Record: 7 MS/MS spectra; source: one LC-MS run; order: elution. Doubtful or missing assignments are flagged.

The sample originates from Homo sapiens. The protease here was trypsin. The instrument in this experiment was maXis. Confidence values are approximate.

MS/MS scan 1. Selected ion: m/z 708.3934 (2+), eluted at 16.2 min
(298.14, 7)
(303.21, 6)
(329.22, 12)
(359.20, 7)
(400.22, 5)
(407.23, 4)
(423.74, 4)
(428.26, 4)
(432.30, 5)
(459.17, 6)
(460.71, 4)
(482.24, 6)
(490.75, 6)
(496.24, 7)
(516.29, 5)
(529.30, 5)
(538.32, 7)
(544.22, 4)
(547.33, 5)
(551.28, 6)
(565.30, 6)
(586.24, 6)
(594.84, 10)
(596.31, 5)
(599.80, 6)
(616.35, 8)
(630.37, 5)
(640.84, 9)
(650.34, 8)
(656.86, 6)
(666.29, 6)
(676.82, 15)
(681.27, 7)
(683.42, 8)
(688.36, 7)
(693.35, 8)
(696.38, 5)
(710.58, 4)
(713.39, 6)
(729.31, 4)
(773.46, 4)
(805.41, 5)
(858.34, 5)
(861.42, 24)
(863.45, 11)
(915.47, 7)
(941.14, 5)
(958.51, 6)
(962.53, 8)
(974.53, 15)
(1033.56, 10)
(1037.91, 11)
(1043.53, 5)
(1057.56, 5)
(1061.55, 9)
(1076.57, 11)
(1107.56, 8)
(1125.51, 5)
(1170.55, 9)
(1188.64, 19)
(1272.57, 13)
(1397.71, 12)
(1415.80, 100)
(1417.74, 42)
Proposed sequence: NILTSNNIDVK(cam)K, probability 25%; NILTSNNID(cam)VKK, probability 10%; something unlisted, probability 65%
The fragments leave the site open.
Matched peaks for the first candidate:
529.30: b5
594.84: y10²⁺
773.46: y6
974.53: y8
1057.56: y9-H2O
1188.64: y10

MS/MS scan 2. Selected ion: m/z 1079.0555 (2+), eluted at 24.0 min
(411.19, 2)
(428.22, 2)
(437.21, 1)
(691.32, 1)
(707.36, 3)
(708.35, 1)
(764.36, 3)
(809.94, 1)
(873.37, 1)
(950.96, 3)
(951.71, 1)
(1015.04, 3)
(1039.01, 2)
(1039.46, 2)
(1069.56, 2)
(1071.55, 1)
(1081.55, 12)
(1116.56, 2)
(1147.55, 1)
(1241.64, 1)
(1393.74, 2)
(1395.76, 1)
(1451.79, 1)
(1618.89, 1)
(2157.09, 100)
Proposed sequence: GAQGPAGPAGPP(ox)GLIGEQGISGPR, probability 35%; something unlisted, probability 65%
Matched peaks:
411.19: b5
707.36: b9
764.36: b10
809.94: y17²⁺
1015.04: y22²⁺
1393.74: y14
1618.89: y17

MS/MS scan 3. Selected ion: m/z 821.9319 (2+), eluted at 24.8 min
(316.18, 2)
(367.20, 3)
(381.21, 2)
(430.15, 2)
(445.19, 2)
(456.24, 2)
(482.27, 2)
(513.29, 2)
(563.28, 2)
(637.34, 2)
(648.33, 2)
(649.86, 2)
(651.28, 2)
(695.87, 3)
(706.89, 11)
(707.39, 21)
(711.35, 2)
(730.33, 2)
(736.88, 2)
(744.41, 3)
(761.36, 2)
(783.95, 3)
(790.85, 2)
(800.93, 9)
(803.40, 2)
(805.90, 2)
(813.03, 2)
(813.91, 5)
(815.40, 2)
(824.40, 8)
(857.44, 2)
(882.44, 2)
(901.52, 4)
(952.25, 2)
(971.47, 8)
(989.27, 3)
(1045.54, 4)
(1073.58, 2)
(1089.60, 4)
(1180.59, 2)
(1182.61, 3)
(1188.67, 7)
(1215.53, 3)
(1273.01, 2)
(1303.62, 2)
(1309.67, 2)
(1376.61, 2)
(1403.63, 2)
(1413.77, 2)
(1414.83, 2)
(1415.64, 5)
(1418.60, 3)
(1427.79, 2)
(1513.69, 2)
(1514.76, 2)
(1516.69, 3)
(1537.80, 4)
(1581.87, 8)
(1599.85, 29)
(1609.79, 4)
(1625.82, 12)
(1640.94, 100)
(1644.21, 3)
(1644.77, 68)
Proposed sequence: KYNELLKSYQWK(carb), probability 35%; KYNELLK(carb)SYQWK, probability 5%; something unlisted, probability 60%
The fragments leave the site open.
Matched peaks for the first candidate:
381.21: b6²⁺
648.33: b5
882.44: y6
1514.76: y11

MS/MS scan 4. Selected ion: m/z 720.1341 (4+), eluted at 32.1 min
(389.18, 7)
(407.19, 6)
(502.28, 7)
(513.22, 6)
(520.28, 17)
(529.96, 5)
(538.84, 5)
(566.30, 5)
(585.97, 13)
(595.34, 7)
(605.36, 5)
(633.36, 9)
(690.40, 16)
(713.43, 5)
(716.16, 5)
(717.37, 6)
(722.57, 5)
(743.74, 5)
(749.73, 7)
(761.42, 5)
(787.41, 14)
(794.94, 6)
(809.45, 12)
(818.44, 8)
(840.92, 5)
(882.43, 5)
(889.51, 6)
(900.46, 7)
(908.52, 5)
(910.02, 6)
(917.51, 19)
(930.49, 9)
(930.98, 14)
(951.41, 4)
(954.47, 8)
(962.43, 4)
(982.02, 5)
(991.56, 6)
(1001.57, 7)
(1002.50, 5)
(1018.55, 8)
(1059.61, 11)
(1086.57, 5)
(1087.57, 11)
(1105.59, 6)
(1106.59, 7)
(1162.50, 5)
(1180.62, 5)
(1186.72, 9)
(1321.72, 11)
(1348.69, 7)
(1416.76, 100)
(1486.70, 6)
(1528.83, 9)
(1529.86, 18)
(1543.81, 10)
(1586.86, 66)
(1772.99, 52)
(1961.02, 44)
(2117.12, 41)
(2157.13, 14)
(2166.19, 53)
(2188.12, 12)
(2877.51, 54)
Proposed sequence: DKYILQGVTSWGLGCARPNKPGVYVR, probability 90%
Matched peaks:
389.18: b3-H2O
407.19: b3
520.28: b4
605.36: a5
633.36: b5
690.40: y6
761.42: b6
818.44: b7
889.51: a8
917.51: b8
930.49: y17²⁺
1018.55: b9
1087.57: b10-H2O
1105.59: b10
1106.59: b10 iso1
1348.69: b12
1416.76: y13
1586.86: y15
1961.02: y18
2117.12: y20
2188.12: b20
2877.51: prec

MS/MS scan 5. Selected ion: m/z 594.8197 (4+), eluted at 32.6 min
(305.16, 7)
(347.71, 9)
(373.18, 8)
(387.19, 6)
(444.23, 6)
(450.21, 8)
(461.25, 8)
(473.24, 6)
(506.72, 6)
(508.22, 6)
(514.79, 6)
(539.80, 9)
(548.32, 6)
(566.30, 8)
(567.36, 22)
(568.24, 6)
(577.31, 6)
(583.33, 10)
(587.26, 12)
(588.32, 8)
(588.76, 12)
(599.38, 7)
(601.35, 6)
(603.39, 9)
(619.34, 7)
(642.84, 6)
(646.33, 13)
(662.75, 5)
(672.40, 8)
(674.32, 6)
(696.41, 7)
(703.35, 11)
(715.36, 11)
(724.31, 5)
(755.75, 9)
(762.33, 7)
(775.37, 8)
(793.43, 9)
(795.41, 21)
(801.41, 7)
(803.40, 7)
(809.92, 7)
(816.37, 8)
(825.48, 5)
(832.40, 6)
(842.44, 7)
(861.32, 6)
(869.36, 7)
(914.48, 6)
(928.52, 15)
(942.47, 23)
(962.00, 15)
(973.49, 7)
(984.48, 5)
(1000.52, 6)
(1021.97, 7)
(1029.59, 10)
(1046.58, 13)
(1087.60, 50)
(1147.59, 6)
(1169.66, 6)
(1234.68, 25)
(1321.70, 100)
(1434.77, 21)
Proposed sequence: LANRQPDFISFGLVGGRPEFR, probability 90%
Matched peaks:
305.16: y2-NH3
566.30: y15³⁺
583.33: b5
795.41: b7
801.41: y7-NH3
914.48: a8
942.47: b8
1087.60: y10
1234.68: y11
1321.70: y12
1434.77: y13

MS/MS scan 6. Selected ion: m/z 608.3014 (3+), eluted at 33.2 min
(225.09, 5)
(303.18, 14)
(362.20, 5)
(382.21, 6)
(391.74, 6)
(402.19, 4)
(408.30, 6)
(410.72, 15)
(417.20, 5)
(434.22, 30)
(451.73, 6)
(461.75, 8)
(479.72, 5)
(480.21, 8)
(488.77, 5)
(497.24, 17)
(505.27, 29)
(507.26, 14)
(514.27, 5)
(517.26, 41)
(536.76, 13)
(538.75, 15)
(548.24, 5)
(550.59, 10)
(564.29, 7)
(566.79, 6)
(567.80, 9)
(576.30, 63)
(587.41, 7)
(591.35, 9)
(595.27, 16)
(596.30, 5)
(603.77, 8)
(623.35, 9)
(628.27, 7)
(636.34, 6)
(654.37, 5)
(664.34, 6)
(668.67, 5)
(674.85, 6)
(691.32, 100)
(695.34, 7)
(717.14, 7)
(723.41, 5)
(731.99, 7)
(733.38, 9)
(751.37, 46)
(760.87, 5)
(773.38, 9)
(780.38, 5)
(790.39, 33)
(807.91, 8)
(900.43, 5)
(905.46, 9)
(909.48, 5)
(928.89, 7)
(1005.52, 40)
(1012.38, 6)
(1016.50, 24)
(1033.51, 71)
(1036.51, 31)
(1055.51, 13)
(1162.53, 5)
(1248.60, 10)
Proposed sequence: RDWHGVPGQVDAAMAGR, probability 90%
Matched peaks:
303.18: y3
382.21: int. VPGQ
417.20: y4-NH3
434.22: y4
479.72: y10-NH3²⁺
497.24: int. PGQVD
505.27: y5
517.26: b9²⁺
536.76: y11²⁺
566.79: b10²⁺
576.30: y6
595.27: b4
691.32: y7
695.34: b13²⁺
751.37: b6
760.87: b14²⁺
773.38: y8-NH3
790.39: y8
900.43: y9-H2O
905.46: b8
1033.51: b9
1055.51: y11-NH3

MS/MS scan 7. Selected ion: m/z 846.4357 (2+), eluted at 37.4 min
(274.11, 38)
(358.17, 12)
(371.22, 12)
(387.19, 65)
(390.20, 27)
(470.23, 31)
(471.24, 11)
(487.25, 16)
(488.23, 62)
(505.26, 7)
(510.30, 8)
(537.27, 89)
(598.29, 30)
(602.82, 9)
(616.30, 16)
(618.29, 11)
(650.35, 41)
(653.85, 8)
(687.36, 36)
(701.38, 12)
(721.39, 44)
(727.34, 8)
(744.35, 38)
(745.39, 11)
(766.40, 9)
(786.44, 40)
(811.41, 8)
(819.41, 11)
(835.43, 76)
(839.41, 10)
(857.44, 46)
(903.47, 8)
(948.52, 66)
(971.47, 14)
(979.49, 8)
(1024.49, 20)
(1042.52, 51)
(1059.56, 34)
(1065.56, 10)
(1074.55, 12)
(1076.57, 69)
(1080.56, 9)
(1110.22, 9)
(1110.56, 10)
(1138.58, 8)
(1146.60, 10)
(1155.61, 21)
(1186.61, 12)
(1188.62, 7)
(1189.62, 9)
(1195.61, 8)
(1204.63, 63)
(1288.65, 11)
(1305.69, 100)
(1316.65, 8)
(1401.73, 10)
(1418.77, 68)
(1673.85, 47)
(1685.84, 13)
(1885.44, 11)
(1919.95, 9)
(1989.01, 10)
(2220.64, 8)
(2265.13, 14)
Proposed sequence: (cam)-SELTQQLNALFQDK, probability 45%; SE(cam)LTQQLNALFQDK, probability 25%; something unlisted, probability 30%
The fragments leave the site open.
Matched peaks for the first candidate:
274.11: b2
358.17: int. TQQ
387.19: b3
390.20: y3
470.23: b4-H2O
488.23: b4
537.27: y4
598.29: b5-H2O
602.82: y10²⁺
616.30: b5
650.35: y5
701.38: y12-NH3²⁺
721.39: y6
727.34: b6-NH3
744.35: b6
835.43: y7
857.44: b7
948.52: y8
971.47: b8
1024.49: b9-H2O
1042.52: b9
1059.56: y9-NH3
1076.57: y9
1138.58: b10-NH3
1155.61: b10
1186.61: y10-H2O
1204.63: y10
1288.65: y11-NH3
1305.69: y11
1401.73: y12-NH3
1418.77: y12